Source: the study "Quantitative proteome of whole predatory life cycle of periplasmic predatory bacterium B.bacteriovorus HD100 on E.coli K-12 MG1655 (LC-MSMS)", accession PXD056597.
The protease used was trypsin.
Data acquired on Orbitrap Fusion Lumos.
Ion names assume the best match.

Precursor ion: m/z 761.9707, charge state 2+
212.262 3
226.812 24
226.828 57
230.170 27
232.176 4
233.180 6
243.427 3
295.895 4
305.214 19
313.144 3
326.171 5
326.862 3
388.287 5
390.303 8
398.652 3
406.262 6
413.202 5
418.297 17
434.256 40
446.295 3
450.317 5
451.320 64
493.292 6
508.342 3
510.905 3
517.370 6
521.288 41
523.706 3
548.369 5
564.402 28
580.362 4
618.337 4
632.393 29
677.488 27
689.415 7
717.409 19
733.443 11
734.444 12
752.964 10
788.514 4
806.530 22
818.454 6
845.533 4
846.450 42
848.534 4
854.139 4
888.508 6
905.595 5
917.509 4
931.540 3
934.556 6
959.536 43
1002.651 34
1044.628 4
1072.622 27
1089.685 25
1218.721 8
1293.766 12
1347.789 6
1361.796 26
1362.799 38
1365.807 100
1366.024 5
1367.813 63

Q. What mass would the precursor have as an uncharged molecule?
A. First m/z − 1.00728, then × 2: 1521.927 Da.

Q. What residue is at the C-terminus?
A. Residue: lysine (K).

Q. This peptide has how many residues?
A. Peptide length = 8 residues.

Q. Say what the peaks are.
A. 451.320 (y1), 564.402 (y2), 677.488 (y3), 806.530 (y4), 905.595 (y5), 1002.651 (y6), 1089.685 (y7), 434.256 (b1), 521.288 (b2), 618.337 (b3), 717.409 (b4), 846.450 (b5), 959.536 (b6), 1072.622 (b7), 788.514 (y4-H2O), 406.262 (a1), 493.292 (a2), 689.415 (a4), 818.454 (a5), 931.540 (a6), 1044.628 (a7), 752.964 (p-H2O++), 326.171 (internal-PVE), 413.202 (internal-SPVE), 305.214 (intact tag)

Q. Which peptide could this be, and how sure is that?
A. [+304.2071]-ESPVELLK[+304.2071], probability 99%

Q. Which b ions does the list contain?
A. b1, b2, b3, b4, b5, b6 and b7.